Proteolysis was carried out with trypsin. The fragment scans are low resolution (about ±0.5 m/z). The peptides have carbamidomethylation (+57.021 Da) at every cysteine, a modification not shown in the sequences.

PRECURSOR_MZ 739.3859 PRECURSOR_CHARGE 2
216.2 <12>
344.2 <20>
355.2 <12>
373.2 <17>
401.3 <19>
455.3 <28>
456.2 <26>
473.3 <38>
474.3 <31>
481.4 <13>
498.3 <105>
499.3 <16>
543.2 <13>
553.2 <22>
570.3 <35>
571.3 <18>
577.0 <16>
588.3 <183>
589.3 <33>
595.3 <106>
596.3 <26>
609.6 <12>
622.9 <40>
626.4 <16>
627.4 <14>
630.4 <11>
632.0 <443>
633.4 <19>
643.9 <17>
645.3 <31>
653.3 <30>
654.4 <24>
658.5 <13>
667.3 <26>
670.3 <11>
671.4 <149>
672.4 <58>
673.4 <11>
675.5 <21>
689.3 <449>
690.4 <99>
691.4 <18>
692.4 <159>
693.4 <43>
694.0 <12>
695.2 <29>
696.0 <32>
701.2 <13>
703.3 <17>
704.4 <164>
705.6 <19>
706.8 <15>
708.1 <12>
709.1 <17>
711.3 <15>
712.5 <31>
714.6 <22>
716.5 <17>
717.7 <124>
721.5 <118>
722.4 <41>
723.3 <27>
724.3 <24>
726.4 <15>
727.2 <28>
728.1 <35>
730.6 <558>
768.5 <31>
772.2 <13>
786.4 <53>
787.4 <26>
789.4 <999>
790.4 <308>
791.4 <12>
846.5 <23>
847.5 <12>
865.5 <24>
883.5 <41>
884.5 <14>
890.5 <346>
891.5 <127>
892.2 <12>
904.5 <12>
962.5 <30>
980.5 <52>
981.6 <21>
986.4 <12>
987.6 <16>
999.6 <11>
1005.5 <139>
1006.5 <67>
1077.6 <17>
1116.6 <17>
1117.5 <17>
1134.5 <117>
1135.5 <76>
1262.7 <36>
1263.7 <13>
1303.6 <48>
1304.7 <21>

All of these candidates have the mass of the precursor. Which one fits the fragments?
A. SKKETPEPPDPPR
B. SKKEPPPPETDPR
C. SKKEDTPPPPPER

C: SKKEDTPPPPPER.

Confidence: 99%
Annotated peaks:
y4	498.3
y5	595.3
y6	692.4
y7	789.4
y8	890.5
y9	1005.5
y10	1134.5
y11	1262.7
y11(2+)	632.0
y12(2+)	696.0
b3	344.2
b4	473.3
b5	588.3
b6	689.3
b7	786.4
b8	883.5
b9	980.5
b12	1303.6
b4-18	455.3
b5-18	570.3
b6-18	671.4
b7-18	768.5
b8-18	865.5
b9-18	962.5
p-18(2+)	730.6
y4 13C	499.3
b5 13C	589.3
y5 13C	596.3
b6 13C	690.4
y6 13C	693.4
b7 13C	787.4
y7 13C	790.4
b8 13C	884.5
y8 13C	891.5
b9 13C	981.6
y9 13C	1006.5
y10 13C	1135.5
y11 13C	1263.7
b12 13C	1304.7